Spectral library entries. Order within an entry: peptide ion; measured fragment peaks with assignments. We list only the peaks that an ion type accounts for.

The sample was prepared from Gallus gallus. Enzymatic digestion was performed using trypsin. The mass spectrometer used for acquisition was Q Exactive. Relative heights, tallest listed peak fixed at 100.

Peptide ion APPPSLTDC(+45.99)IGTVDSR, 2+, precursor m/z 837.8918
141.102; 58.0 "a2"
169.097; 42.7 "b2"
195.113; 10.2 "internal PP"
262.148; 45.8 "y2"
266.149; 10.1 "b3"
458.236; 6.8 "y4-H2O"
634.315; 5.4 "y6"
705.324; 10.6 "y13²⁺"
753.850; 100.0 "y14²⁺"
802.376; 41.3 "y15²⁺"
896.391; 12.9 "y8"
1112.468; 13.7 "y10"
1225.554; 9.5 "y11"
1312.581; 11.0 "y12"
1409.636; 39.9 "y13"
1506.691; 80.5 "y14"
Posterior probability: 99%

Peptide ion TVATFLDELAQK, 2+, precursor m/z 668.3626
120.081; 33.2 "F immonium"
147.113; 14.1 "y1"
173.126; 100.0 "a2"
201.121; 47.0 "b2"
229.117; 4.4 "internal LD"
245.076; 3.1 "internal DE"
254.151; 3.0 "b3-H2O"
258.145; 5.3 "y2-NH3"
272.160; 10.8 "b3"
275.172; 4.7 "y2"
346.209; 8.7 "y3"
355.198; 3.6 "b4-H2O"
703.359; 12.5 "y6"
816.448; 14.6 "y7"
963.516; 13.2 "y8"
1064.552; 12.0 "y9"
1135.596; 21.8 "y10"
Posterior probability: 99%

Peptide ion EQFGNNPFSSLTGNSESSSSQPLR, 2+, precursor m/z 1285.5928
120.081; 35.3 "F immonium"
175.119; 29.5 "y1"
240.096; 18.1 "b2-H2O"
258.109; 15.4 "b2"
385.253; 52.0 "y3"
387.159; 14.5 "b3-H2O"
405.180; 9.2 "b3"
433.182; 10.4 "internal FGNN"
672.268; 37.7 "b6-H2O"
687.374; 13.9 "y6"
690.282; 19.0 "b6"
774.403; 15.5 "y7"
861.439; 28.7 "y8"
940.938; 25.8 "y18²⁺"
1248.583; 100.0 "y12"
1349.637; 95.3 "y13"
1462.694; 44.3 "y14"
1549.724; 62.8 "y15"
1636.767; 67.9 "y16"
1880.899; 96.8 "y18"
Posterior probability: 99%